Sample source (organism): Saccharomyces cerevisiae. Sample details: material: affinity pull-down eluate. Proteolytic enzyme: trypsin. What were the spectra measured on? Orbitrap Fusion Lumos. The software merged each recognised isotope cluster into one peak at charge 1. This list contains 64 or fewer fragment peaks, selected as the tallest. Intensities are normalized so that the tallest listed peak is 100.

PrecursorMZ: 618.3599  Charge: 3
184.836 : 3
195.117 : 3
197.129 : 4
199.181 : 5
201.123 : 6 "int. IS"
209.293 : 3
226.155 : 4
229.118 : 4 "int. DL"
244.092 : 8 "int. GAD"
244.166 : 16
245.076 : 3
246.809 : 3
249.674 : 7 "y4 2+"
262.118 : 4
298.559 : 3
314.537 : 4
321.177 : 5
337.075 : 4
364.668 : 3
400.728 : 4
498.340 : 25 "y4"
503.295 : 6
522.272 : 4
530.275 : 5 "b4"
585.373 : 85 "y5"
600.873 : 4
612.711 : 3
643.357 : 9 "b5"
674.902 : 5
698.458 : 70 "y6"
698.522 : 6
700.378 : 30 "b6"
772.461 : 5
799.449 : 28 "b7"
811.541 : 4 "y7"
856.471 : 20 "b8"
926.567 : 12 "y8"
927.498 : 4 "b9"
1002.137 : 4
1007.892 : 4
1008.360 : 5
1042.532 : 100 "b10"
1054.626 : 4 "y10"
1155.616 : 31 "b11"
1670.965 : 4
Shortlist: {"RPEFIGVGADLISPLLR": "99%"}
Theoretical neutral mass: 1852.0571 Da; Precursor error: +0.4 ppm; Explained intensity: 79%; Backbone bonds with an ion: 10 of 16; From protein: Cell morphogenesis protein PAG1 (TAO3, P40468); Location: 2115-2131; Taxon: Saccharomyces cerevisiae; Residues the ladder does not order: R1-F4, P14-R17